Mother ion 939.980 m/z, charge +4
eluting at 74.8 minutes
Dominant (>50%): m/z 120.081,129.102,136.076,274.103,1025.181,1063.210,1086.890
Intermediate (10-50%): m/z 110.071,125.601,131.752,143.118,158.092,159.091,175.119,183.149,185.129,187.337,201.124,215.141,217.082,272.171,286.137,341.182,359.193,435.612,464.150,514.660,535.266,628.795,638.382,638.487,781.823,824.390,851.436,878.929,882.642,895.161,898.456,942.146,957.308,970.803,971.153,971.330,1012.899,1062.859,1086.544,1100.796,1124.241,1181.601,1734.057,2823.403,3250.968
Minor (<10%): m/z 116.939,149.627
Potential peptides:
#1 TDGILALYSGLSASLC[+57.0215]RQMTYSLTRFAIYETVR, 90%
Formula: C166H266N44O51S2
Calculated mass: 3755.9015 Da
Backbone bonds with an ion: 8 of 32
Measured neutral mass: 3755.891 Da
Residues the ladder does not order: T1-D2, Y8-S9, G10-V32
Assignments: 1025.181 [y26+++], 274.103 [b3], 120.081 [imm. F], 136.076 [imm. Y], 175.119 [y1], 1124.241 [y29+++], 1086.544 [y28+++], 359.193 [LSAS internal], 217.082 [b2], 1062.859 [y27+++], 2823.403 [y24], 286.137 [DGI internal], 851.436 [y14-H2O++], 158.092 [y1-NH3]

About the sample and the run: The sample originates from Homo sapiens. Experimental condition: material: ejaculated spermatozoa. Proteolytic enzyme: trypsin. The method of fragmentation was HCD.